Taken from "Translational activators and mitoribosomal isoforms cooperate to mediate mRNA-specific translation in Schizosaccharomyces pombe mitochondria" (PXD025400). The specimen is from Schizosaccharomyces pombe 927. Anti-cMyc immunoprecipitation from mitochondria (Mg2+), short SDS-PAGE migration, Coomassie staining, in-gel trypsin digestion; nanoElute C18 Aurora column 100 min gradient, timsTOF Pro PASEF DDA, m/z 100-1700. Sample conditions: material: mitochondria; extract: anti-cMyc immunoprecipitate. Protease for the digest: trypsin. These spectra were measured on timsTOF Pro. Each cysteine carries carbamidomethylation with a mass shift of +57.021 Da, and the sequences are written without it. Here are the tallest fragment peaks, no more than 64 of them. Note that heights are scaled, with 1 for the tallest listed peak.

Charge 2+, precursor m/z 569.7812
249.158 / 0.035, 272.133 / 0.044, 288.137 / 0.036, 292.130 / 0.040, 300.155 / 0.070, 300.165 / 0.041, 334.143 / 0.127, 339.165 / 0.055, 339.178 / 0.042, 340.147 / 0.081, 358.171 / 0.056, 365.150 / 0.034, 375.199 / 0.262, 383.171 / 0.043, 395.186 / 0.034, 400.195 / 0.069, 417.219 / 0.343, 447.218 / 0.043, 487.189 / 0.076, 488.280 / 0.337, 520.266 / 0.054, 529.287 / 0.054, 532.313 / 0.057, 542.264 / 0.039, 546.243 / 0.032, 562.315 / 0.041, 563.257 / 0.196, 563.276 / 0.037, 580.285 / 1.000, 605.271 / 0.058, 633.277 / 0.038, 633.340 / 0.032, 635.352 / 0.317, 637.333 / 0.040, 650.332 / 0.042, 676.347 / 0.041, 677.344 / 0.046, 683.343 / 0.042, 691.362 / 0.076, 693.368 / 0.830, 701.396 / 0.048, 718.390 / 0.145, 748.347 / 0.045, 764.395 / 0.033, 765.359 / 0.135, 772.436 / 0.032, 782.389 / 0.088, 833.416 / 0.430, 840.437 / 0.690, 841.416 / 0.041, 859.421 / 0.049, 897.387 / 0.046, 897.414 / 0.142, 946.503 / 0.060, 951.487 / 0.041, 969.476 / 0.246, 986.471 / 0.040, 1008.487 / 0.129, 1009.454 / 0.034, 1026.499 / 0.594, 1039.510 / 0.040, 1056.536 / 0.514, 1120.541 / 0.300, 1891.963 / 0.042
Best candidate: QLDM[Oxidation]FLAER
Chance of being right: 99%
Modifications: oxidation on M4 | Theoretical neutral mass: 1137.5488 Da | Mass error: -0.9 ppm | Bond coverage: 5 of 8 | Protein: Dolichyl-diphosphooligosaccharide--protein glycosyltransferase subunit wbp1 (wbp1, O59866) | Measured neutral mass: 1137.548 Da
Assigned peaks:
339.165 → b3-H2O
340.147 → b3-NH3
358.171 → y3-NH3
375.199 → y3
487.189 → b4-NH3
488.280 → y4
633.277 → b5-H2O
635.352 → y5
718.390 → y6-CH4SO
765.359 → y6-NH3
782.389 → y6
833.416 → y7-CH4SO
897.414 → y7
946.503 → y8-CH4SO
Probably co-isolated: LGEFLYQNR [z=2] - b3 300.155, y3 417.219, y4 580.285, y5 693.368, y6 840.437, y7 969.476, y8 1026.499